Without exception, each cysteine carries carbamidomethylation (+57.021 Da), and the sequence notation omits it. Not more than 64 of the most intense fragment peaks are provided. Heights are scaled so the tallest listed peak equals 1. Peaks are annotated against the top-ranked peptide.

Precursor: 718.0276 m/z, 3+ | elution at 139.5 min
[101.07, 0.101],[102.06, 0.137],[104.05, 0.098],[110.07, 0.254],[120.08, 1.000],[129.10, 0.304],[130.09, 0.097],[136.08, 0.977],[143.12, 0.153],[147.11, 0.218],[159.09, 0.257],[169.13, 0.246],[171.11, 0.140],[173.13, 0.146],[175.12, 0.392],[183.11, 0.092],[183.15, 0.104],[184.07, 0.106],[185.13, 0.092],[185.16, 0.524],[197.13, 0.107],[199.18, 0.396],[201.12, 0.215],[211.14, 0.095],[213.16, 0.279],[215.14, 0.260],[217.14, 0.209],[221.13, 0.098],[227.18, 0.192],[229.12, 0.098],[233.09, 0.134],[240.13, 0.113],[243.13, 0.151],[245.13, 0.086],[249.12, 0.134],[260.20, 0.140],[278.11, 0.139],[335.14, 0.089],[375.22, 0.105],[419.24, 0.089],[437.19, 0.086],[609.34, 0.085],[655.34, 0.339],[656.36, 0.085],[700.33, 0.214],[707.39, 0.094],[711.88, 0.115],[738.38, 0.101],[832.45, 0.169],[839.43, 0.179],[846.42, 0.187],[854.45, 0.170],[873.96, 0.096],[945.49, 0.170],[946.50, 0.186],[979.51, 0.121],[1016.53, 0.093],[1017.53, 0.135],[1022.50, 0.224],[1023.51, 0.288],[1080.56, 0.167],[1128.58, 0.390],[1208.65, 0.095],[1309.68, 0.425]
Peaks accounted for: y1 at 175.12, y5 at 707.39, y6 at 854.45, y10 at 1309.68, y10^2 at 655.34, y11^2 at 711.88, b2 at 278.11, b3 at 335.14, imm. Q at 101.07, imm. E at 102.06, imm. M at 104.05, imm. F at 120.08, imm. Y at 136.08
Possible identities:
1) YNGFTFLPMNLFEQFKR, probable, 90%
Mods: none
Elemental formula: C103H146N24O25S
Calculated mass: 2151.0612 Da
Intensity explained: 32%
Cleavages seen: 7 of 16
From protein: Phospholipid-transporting ATPase IC (Atp8b1, Q148W0)
Position in protein: 102-118
Protein's organism: Mus musculus
Precursor neutral mass: 2151.061 Da

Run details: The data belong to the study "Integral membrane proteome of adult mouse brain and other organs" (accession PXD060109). Organism: Mus musculus. Recorded for this sample: genotype: wild type; material: intestine; extract: integral membrane fraction (carbonate-extracted); time: adult. Digestion of the proteins employed trypsin.